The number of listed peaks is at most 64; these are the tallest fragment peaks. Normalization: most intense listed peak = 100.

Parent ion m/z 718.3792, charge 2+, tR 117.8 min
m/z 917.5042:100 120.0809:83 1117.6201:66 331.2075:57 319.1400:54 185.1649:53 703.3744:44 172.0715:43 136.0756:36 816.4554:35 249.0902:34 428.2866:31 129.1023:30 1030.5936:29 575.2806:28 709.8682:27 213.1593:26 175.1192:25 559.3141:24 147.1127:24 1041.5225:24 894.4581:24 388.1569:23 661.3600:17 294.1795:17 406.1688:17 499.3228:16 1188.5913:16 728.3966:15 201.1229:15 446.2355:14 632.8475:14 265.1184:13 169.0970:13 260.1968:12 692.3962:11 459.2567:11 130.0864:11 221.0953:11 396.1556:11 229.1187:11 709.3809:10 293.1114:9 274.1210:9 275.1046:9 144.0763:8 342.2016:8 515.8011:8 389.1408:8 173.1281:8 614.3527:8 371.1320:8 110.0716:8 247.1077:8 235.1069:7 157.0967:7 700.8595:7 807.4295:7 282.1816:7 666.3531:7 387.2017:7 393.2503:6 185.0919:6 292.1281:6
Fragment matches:
  175.1192 y1 +R
  331.2075 y3 +GV
  446.2355 y4 +D
  575.2806 y5 +E
  703.3744 y6 +K
  816.4554 y7 +L
  917.5042 y8 +T
  459.2567 y8++
  1030.5936 y9 +I
  515.8011 y9++
  1117.6201 y10 +S
  559.3141 y10++
  632.8475 y11++ +F
  661.3600 y12++ +G
  172.0715 b2 +NG
  319.1400 b3 +F
  406.1688 b4 +S
  388.1569 b4-H2O
  389.1408 b4-NH3
  144.0763 a2
  709.3809 precursor-H2O++
  709.8682 precursor-NH3++
  129.1023 int GV-CO
  157.0967 int GV
  173.1281 int SI-CO
  201.1229 int SI
  235.1069 int FS
  274.1210 int GFS-H2O
  292.1281 int GFS
  120.0809 imm(F)
What it could be:
  NGFSITLKEDGVR, 99%
Mods: none
Molecular formula: C62H102N18O21
Calculated mass: 1434.7467 Da
Precursor mass error: -2.0 ppm
Matched intensity: 62%
Bond coverage: 11 of 12
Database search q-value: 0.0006
Protein: Solute carrier family 25 member 3 (Slc25a3, Q8VEM8)
Location: 100-112
Species: Mus musculus
Neutral mass: 1434.744 Da
Peptide ends: one end was not made by the enzyme

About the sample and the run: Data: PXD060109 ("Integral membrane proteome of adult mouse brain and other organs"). The sample is from Mus musculus. Recorded for this sample: genotype: wild type; material: skeletal muscle; extract: integral membrane fraction (carbonate-extracted); time: adult. Enzymatic digestion was performed using trypsin.